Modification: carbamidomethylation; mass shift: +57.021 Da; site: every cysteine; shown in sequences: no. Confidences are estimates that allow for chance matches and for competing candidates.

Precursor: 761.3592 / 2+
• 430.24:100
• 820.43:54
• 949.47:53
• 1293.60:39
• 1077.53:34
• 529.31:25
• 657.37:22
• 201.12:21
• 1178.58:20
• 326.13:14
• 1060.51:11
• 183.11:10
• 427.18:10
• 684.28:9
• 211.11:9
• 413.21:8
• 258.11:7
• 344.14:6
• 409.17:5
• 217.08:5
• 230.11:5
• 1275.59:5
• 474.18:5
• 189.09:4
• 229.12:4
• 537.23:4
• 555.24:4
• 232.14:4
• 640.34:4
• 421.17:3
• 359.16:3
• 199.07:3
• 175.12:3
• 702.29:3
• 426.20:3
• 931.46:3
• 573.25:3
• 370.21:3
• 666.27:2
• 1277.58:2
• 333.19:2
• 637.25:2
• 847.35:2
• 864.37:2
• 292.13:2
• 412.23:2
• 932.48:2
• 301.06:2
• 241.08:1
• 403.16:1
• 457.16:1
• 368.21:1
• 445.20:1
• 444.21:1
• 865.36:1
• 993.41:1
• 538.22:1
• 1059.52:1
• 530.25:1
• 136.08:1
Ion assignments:
  430.24 y4
  820.43 y7
  949.47 y8
  1293.60 y11
  1077.53 y9
  529.31 y5
  657.37 y6
  201.12 a2
  1178.58 y10
  326.13 b3-H2O
  1060.51 y9-NH3
  427.18 b4-H2O
  684.28 b6-H2O
  211.11 b2-H2O
  413.21 y4-NH3
  258.11 QE internal
  344.14 b3
  217.08 DT internal
  230.11 TQ internal
  1275.59 y11-H2O
  474.18 DTQE internal
  189.09 DT-CO internal
  229.12 b2
  555.24 b5-H2O
  232.14 y2
  640.34 y6-NH3
  421.17 QEY internal
  359.16 TQE internal
  199.07 DT-H2O internal
  175.12 y1
  702.29 b6
  931.46 y8-H2O
  573.25 b5
  333.19 y3
  847.35 b7-H2O
  292.13 YQ internal
  412.23 y4-H2O
  403.16 QEY-H2O internal
  445.20 b4
  444.21 VDTQ internal
  865.36 b7
  993.41 b8
  1059.52 y9-H2O
  136.08 imm(Y)
Ranked matches:
#1 EVDTQEYQVPTGR: very high, 99%
Mods: none
Calculated mass: 1520.7107 Da
Precursor error: -4.5 ppm
Intensity explained: 92%
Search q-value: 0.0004
From protein: Extended synaptotagmin-2-A isoform X1 (LOC113492714, A0A7E5VCV0)
Residues: 657-669

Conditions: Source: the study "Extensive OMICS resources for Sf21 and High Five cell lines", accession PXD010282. The study covers Spodoptera frugiperda and Trichoplusia ni. Experimental condition: strain: High Five; material: cells; extract: tryptic peptides, high pH reversed-phase prefractionated; method: MaxQuant Andromeda peak list, HCD FTMS. The peptides come from proteins digested with trypsin. Processing: isotope clusters collapsed and converted to charge 1; other peaks left as measured.